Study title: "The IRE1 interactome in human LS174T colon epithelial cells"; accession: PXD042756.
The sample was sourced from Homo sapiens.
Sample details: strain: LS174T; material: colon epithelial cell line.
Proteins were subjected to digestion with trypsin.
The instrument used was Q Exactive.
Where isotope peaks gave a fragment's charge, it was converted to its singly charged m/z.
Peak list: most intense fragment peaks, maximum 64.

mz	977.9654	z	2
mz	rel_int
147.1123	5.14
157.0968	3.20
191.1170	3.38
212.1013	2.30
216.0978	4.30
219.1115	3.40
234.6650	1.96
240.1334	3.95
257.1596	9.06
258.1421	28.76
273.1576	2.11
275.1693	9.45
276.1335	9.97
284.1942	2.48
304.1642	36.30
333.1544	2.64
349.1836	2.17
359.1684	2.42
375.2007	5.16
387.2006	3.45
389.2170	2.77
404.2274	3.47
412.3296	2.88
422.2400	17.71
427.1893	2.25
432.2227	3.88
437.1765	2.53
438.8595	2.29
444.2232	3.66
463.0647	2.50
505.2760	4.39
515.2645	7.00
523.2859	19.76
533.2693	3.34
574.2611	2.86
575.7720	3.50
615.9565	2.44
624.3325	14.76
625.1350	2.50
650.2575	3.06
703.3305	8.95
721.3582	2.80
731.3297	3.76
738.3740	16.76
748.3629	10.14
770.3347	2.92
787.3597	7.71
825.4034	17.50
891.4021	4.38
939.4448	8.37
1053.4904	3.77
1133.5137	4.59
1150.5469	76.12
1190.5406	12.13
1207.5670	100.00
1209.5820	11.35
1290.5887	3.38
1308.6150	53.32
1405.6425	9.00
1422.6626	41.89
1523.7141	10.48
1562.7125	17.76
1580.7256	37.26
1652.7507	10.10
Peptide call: GVFAGTNTGPNNSNTTFQK - 99%
Mods: none
Molecular formula: C83H127N25O30
Monoisotopic mass: 1953.9181 Da
Mass error: -0.9 ppm
Share of listed intensity explained: 87%
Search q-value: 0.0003
Observed mass: 1953.916 Da
Order not fixed by the main ion series: G1-V2
Peak annotations:
ion	m/z
y1	147.1123
b2	157.0968
int FA-CO	191.1170
int PN	212.1013
int TN	216.0978
int FA	219.1115
y2-H2O	257.1596
y2-NH3	258.1421
y2	275.1693
int FQ	276.1335
b3	304.1642
b4	375.2007
y3-H2O	404.2274
y3	422.2400
b5	432.2227
y4-H2O	505.2760
b6-H2O	515.2645
y4	523.2859
b6	533.2693
y10 2+	575.7720
y5	624.3325
y6-NH3	721.3582
b8-NH3	731.3297
y6	738.3740
b8	748.3629
y7	825.4034
y17-NH3 2+	891.4021
y8	939.4448
y9	1053.4904
y10-NH3	1133.5137
y10	1150.5469
y11-NH3	1190.5406
y11	1207.5670
y12-H2O	1290.5887
y12	1308.6150
y13-NH3	1405.6425
y13	1422.6626
y14	1523.7141
y15-H2O	1562.7125
y15	1580.7256